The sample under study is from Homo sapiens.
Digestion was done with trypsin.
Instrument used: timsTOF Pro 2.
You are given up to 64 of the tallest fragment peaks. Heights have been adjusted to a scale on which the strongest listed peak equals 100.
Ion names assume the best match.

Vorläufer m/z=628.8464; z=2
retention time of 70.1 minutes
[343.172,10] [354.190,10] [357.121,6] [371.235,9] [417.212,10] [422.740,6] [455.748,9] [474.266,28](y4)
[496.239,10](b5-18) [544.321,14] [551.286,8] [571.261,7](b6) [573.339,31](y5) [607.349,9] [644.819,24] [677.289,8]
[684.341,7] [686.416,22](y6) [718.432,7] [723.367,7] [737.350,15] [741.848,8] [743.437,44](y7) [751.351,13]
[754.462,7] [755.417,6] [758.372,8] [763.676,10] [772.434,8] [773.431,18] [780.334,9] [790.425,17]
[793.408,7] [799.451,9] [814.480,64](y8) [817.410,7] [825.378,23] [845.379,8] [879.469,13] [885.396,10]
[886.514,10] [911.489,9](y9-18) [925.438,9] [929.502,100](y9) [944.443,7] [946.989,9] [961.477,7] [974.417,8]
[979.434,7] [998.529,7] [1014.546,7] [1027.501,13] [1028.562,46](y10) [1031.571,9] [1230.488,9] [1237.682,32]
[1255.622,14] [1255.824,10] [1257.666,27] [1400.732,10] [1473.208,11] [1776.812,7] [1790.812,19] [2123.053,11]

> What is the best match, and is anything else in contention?
EVVDAGLVGLER, probability 0.99

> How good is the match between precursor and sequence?
The theoretical m/z is 628.8459, which gives an error of +0.8 ppm.

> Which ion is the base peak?
The ion y9 accounts for m/z 929.502: the last 9 residues (DAGLVGLER), charge 1+.

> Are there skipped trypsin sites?
Zero.